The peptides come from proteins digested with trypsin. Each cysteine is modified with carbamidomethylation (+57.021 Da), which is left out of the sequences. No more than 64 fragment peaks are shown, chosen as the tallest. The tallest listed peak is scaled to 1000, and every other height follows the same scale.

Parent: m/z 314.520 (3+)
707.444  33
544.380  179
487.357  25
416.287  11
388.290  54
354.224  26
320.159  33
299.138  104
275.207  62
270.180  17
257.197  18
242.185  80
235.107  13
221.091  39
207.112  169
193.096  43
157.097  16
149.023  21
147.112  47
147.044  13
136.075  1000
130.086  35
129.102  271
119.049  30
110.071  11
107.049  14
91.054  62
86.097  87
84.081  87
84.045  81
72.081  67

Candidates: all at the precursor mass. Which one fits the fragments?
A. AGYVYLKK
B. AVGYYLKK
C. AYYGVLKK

AYYGVLKK (C). Matched b and y ion counts: 3 for A, 3 for B and 8 for C.

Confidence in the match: 0.99
Fragment annotation:
136.08 imm(Y)
129.10 y1-H2O
544.38 y5
207.11 a2
86.10 imm(L/I)
84.08 imm(K-NH3)
242.19 int. LK
72.08 imm(V)
275.21 y2
388.29 y3
147.11 y1
193.10 int. YG-CO
221.09 int. YG
130.09 y1-NH3
707.44 y6
320.16 int. YGV
354.22 y6++
487.36 y4
257.20 y2-H2O
270.18 int. GVL
157.10 int. GV
235.11 b2